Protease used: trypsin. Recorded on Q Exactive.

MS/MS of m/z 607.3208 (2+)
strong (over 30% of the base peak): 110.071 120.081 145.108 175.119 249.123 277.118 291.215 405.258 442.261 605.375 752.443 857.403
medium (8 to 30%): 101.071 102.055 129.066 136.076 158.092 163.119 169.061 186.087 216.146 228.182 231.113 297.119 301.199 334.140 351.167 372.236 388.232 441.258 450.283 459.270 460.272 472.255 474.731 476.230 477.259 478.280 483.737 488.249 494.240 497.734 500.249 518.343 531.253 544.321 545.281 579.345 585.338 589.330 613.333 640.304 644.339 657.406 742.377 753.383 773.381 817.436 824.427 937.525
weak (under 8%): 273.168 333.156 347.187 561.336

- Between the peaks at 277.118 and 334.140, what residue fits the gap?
  The two peaks differ by 57.022; this matches glycine (G), residue mass 57.021.

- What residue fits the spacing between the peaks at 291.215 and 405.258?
  The residue matching the gap of 114.043 is asparagine (N), residue mass 114.043.

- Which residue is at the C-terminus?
  It is lysine (K).

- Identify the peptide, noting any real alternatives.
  {"FEGQFSINK(itraq4)": "confident, 99%"}

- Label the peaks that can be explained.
  immonium F 120.081; y1 291.215; y2 405.258; a2 249.123; y4 605.375; b2 277.118; y5 752.443; cleaved tag 145.108; y3 518.343; y7 937.525; y2-NH3 388.232; immonium E 102.055; b3 334.140; immonium Q 101.071; GQF internal 333.156

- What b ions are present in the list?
  b2 and b3.

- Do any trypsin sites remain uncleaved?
  The peptide contains none.